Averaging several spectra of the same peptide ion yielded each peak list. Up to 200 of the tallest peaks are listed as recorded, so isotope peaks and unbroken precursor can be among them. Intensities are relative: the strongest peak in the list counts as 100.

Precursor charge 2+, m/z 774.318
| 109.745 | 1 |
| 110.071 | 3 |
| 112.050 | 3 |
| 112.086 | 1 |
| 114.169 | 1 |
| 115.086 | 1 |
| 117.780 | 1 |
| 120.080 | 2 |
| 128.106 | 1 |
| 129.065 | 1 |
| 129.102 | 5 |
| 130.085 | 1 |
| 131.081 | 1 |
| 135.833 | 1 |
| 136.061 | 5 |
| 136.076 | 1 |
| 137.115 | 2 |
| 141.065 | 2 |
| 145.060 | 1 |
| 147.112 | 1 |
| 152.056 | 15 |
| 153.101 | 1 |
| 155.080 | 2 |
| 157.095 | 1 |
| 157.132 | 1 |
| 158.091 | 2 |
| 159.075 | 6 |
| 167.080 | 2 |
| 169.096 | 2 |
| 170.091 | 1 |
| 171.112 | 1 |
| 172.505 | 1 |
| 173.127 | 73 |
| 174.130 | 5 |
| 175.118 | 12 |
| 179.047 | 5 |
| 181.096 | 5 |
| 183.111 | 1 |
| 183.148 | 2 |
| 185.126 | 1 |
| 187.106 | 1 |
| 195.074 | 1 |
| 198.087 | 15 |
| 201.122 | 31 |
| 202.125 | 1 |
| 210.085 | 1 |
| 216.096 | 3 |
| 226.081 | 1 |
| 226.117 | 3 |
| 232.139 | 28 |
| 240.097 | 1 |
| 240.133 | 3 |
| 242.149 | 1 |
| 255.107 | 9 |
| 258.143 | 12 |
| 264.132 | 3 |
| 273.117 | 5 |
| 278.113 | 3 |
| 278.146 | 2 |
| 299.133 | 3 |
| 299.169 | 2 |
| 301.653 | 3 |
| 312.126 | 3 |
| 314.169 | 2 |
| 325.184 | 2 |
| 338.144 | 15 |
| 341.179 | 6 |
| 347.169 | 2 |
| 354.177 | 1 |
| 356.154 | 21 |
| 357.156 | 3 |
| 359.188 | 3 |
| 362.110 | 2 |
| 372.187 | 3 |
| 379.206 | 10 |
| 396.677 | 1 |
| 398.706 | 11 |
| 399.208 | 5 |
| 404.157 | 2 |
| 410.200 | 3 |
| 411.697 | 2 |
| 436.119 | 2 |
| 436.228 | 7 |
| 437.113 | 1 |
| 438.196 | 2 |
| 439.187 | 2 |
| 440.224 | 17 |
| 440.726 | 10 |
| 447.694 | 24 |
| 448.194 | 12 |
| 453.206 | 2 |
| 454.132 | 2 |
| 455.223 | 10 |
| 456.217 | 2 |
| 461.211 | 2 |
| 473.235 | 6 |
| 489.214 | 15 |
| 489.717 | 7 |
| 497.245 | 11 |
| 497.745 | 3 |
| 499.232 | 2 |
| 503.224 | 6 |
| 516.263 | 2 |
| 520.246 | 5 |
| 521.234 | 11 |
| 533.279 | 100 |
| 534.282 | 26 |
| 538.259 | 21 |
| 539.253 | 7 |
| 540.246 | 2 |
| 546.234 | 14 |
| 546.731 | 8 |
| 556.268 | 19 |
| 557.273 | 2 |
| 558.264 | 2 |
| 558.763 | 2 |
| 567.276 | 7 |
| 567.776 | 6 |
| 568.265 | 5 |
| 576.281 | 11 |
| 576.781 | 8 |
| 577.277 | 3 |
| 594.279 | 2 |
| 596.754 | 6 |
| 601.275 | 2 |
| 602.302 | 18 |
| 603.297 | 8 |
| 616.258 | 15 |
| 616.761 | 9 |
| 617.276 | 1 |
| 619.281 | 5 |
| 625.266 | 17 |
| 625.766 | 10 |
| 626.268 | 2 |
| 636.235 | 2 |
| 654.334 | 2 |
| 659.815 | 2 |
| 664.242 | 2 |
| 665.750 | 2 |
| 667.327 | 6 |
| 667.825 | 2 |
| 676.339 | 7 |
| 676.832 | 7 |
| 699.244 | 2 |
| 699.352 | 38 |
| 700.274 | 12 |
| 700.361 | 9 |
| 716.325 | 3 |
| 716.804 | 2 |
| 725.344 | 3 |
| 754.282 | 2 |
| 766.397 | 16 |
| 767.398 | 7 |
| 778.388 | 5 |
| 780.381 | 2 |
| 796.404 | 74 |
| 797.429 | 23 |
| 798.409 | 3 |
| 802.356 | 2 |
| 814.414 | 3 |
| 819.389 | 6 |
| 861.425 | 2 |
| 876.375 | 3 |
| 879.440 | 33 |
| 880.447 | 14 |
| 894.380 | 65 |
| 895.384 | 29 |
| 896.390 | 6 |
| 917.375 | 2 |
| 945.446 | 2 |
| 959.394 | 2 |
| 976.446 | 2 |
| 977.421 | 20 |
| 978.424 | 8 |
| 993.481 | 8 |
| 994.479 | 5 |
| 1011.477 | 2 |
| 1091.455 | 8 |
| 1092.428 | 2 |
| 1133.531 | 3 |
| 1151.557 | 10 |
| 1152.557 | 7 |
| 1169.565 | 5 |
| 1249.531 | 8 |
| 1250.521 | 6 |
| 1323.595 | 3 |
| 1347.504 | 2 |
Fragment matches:
| m/z | ion |
|---|---|
| 175.118 | y1+ |
| 232.139 | y2+ |
| 379.206 | y3+ |
| 436.228 | y4+ |
| 533.279 | y5+ |
| 700.274 | y6+ |
| 894.380 | y8+ |
| 447.694 | y8++ |
| 1347.504 | y12+ |
| 201.122 | b2+ |
| 258.143 | b3+ |
| 359.188 | b4+ |
| 473.235 | b5+ |
| 158.091 | y1-NH3+ |
| 602.302 | y6-H3PO4+ |
| 699.352 | y7-H3PO4+ |
| 796.404 | y8-H3PO4+ |
| 876.375 | y8-H2O+ |
| 398.706 | y8-H3PO4++ |
| 977.421 | y9-H3PO4+ |
| 489.214 | y9-H3PO4++ |
| 1091.455 | y10-H3PO4+ |
| 546.234 | y10-H3PO4++ |
| 596.754 | y11-H3PO4++ |
| 1249.531 | y12-H3PO4+ |
| 625.266 | y12-H3PO4++ |
| 183.111 | b2-H2O+ |
| 240.133 | b3-H2O+ |
| 341.179 | b4-H2O+ |
| 455.223 | b5-H2O+ |
| 556.268 | b6-H3PO4+ |
| 636.235 | b6-H2O+ |
| 917.375 | b9-H3PO4+ |
| 173.127 | a2+ |
| 129.102 | int. VG-CO |
| 131.081 | int. GT-CO |
| 141.065 | int. GT-H2O |
| 155.080 | int. PG |
| 157.095 | int. VG |
| 159.075 | int. GT |
| 198.087 | int. TN-H2O |
| 216.096 | int. TN |
| 255.107 | int. GTN-H2O |
| 273.117 | int. GTN |
| 362.110 | int. PPS[Phospho] |
| 372.187 | int. VGTN |
| 454.132 | int. GTNT[Phospho] |
| 112.086 | Imm-R-NH3 |
| 120.080 | Imm-F |
| 174.130 | a2+ M+1 |
| 202.125 | b2+ M+1 |
| 399.208 | y8-H3PO4++ M+1 |
| 448.194 | y8++ M+1 |
| 489.717 | y9-H3PO4++ M+1 |
| 534.282 | y5+ M+1 |
| 546.731 | y10-H3PO4++ M+1 |
| 557.273 | b6-H3PO4+ M+1 |
| 603.297 | y6-H3PO4+ M+1 |
| 625.766 | y12-H3PO4++ M+1 |
| 626.268 | y12-H3PO4++ M+2 |
| 700.361 | y7-H3PO4+ M+1 |
| 895.384 | y8+ M+1 |
| 896.390 | y8+ M+2 |
| 978.424 | y9-H3PO4+ M+1 |
| 1250.521 | y12-H3PO4+ M+1 |
Possible sequences: {"TVGTNT[Phospho]PPS[Phospho]PGFGR": 0.99}
Mods: phosphorylation on T6 and phosphorylation on S9; Elemental formula: C60H96N18O26P2; Calculated monoisotopic mass: 1546.6218 Da; Matched intensity: 62%; Bond coverage: 11 of 13; Source protein: Tensin-1 (Tns1, E9Q0S6)

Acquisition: The biological source of the sample is Mus musculus. Fragmentation: HCD.